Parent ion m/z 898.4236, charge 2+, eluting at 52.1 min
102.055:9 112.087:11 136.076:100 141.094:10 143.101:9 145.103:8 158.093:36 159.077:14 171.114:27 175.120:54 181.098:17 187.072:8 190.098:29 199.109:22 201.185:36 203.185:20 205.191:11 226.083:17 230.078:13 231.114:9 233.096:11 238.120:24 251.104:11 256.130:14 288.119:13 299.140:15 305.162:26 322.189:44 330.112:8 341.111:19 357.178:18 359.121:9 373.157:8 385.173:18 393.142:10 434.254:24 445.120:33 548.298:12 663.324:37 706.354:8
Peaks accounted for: immonium E at 102.055 | immonium R-NH3 at 112.087 | immonium Y at 136.076 | y(1)-NH3+ at 158.093 | internal TG at 159.077 | internal TP-CO at 171.114 | y(1)+ at 175.120 | internal TP-H2O at 181.098 | internal GE at 187.072 | internal TP at 199.109 | internal ND at 230.078 | internal PTG-H2O at 238.120 | internal PTG at 256.130 | internal TGE at 288.119 | y(2)-NH3+ at 305.162 | y(2)+ at 322.189 | internal TPTG at 357.178 | internal PTGE at 385.173 | internal NDY at 393.142 | b(1)+ at 434.254 | b(2)+ at 548.298 | b(3)+ at 663.324 | y(6)+ at 706.354
Possible peptides:
1. [iTRAQ8plex]-ENDYYTPTGEFR (confident)
PTMs: an iTRAQ 8-plex tag on the N-terminus; Formula: C73[13C]7H114N19[15N]O27; Precursor mass error: -2.3 ppm; Matched intensity: 68%; Bond coverage: 6 of 11; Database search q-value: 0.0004; Source protein: Dolichyl-diphosphooligosaccharide--protein glycosyltransferase subunit STT3A (Stt3a, A0A8I6AND0)

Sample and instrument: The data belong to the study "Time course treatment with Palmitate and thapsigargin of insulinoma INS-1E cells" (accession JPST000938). organism=Rattus rattus. Digestion of the proteins employed trypsin. Acquisition: HCD on LTQ Orbitrap Velos.